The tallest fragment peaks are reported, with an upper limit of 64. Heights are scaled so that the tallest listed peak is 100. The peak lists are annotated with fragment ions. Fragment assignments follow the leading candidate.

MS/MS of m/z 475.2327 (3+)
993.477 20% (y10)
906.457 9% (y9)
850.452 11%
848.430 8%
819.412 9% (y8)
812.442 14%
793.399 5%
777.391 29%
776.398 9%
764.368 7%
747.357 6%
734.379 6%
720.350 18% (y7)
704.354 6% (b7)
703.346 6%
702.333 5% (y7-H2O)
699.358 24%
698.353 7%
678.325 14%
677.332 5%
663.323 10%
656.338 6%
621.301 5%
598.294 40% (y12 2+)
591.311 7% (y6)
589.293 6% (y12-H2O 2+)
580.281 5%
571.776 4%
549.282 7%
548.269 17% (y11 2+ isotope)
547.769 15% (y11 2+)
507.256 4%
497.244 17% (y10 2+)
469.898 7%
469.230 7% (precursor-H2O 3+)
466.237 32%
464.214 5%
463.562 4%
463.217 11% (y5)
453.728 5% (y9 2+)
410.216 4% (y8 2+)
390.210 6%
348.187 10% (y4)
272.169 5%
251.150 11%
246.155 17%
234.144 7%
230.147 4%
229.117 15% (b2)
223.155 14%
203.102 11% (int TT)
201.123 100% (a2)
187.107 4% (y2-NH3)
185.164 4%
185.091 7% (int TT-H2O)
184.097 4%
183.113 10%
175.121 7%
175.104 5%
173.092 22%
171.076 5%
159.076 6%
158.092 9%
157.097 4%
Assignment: DLTTSSVEKDSGGK
Confidence in the match: 99%
Monoisotopic mass: 1422.6838 Da; Mass error: -5.3 ppm; Matched intensity: 48%; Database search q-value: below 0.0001; Order not shown by the fragments: D1-L2, S11-K14

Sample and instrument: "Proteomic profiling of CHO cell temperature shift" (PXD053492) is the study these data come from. This sample is of Cricetulus griseus origin. Experimental condition: strain: CHO-K1 (monoclonal antibody producing); material: cells; medium: SFM-II; treatment: 37 °C (no shift). Proteins were proteolysed with trypsin. The fragmentation method was HCD, and the measurements were made on Orbitrap Eclipse.